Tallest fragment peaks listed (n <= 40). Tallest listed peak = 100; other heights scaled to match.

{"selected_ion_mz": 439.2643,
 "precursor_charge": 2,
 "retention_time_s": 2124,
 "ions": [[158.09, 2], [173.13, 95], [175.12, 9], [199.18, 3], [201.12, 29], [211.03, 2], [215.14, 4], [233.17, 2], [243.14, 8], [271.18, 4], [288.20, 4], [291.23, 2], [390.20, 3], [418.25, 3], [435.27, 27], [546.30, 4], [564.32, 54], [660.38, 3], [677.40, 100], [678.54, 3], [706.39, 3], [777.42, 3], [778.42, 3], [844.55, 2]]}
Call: SLLEFIR (confident)
Modifications: none
Mass error: +8.1 ppm
Share of listed intensity explained: 94%
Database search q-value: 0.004
Protein: Sensor_kinase_SpoOB-type, alpha-helical domain (SAMN02745219_01478, A0A1M6FIA0)
Residues: 5-11
Matched peaks: 158.09 [y1-NH3]; 173.13 [a2]; 175.12 [y1]; 201.12 [b2]; 215.14 [internal LE-CO]; 243.14 [internal LE]; 271.18 [y2-NH3]; 288.20 [y2]; 390.20 [internal LEF]; 418.25 [y3-NH3]; 435.27 [y3]; 546.30 [y4-H2O]; 564.32 [y4]; 660.38 [y5-NH3]; 677.40 [y5]

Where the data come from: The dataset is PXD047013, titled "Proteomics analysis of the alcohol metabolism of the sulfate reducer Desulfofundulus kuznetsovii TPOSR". Material from Desulfofundulus sp. TPOSR was analysed. Recorded for this sample: strain: TPOSR (DSM 110707); genome: GCF_011393055.1; material: cells; treatment: methanol (20 mM) as electron donor; time: mid-exponential phase. Enzyme: trypsin. Mass spectrometer: Orbitrap Exploris 480. Fragmentation method: HCD.